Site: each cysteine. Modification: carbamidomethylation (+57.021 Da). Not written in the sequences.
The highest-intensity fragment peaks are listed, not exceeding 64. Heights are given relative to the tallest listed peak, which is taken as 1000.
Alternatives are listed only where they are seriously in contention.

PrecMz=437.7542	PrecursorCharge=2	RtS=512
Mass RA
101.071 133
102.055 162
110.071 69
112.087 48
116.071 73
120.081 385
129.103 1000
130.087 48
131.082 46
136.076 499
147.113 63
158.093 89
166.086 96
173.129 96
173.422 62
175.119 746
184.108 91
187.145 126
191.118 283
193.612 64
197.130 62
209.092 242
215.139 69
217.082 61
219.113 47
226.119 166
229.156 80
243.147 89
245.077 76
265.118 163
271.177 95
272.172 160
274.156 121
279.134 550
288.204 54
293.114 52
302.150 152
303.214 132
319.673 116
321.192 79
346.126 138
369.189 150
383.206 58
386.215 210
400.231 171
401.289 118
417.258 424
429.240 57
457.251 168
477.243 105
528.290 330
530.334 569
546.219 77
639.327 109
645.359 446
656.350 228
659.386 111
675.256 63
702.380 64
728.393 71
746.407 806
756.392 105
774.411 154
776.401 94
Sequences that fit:
- KTDEILR | confident
PTMs: none
Monoisotopic mass: 873.4920 Da
Explained intensity: 29%
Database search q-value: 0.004
Precursor neutral mass: 873.494 Da
Residues the ladder does not order: none
Matched peaks: {"175.119": "y1", "288.204": "y2", "401.289": "y3", "530.334": "y4", "645.359": "y5", "746.407": "y6", "158.093": "y1-NH3", "271.177": "y2-NH3", "728.393": "y6-H2O", "429.240": "precursor-NH3++", "346.126": "int(TDE)", "102.055": "immonium E", "112.087": "immonium R-NH3"}

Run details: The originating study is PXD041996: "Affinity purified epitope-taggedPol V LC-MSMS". Sampled organism(s): Arabidopsis thaliana. Experimental condition: strain: T87 cell line; material: cultured cells; genotype: stably expressing 3xFLAG-10xHis-NRPE1 and GFP; extract: anti-FLAG affinity purified Pol V complex; medium: JPL3 medium. Digested with trypsin. Setup: Q Exactive, HCD.